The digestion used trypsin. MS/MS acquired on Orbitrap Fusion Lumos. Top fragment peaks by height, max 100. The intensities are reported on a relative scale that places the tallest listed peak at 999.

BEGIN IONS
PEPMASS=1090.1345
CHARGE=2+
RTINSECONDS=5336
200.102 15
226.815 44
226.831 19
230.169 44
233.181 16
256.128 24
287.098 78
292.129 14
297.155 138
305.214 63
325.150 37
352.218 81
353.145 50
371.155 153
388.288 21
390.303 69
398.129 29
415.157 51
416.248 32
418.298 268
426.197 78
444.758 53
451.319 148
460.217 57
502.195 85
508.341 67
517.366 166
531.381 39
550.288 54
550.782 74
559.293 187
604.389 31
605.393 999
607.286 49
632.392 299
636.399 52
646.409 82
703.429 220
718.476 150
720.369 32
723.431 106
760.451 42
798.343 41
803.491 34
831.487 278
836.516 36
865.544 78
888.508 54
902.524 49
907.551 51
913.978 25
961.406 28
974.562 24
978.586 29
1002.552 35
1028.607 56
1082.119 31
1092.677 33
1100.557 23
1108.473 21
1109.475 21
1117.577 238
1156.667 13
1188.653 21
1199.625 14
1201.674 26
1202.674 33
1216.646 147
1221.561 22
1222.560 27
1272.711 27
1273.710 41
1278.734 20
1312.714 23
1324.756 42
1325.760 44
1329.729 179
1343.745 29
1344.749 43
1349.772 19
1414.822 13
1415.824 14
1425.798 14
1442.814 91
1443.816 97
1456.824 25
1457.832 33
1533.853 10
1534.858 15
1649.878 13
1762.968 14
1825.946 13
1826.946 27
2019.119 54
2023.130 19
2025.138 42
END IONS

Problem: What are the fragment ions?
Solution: 451.32 is y1 +K(+304.21), 636.40 is y3 +GQ, 723.43 is y4 +S, 836.52 is y5 +I, 907.55 is y6 +A, 978.59 is y7 +A, 1533.85 is y13, 418.30 is b1 +(+304.21)-L, 531.38 is b2 +L, 646.41 is b3 +D, 760.45 is b4 +N, 831.49 is b5 +A, 902.52 is b6 +A, 1201.67 is b9 +ADL, 1272.71 is b10 +A, 1343.75 is b11 +A, 1456.82 is b12 +I, 390.30 is a1, 803.49 is a5, 305.21 is intact tag, 1202.67 is b9 M+1, 1273.71 is b10 M+1, 1344.75 is b11 M+1, 1457.83 is b12 M+1, 1534.86 is y13 M+1

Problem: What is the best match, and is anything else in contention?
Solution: (+304.21)-LLDNAAADLAAISGQK(+304.21) (very high)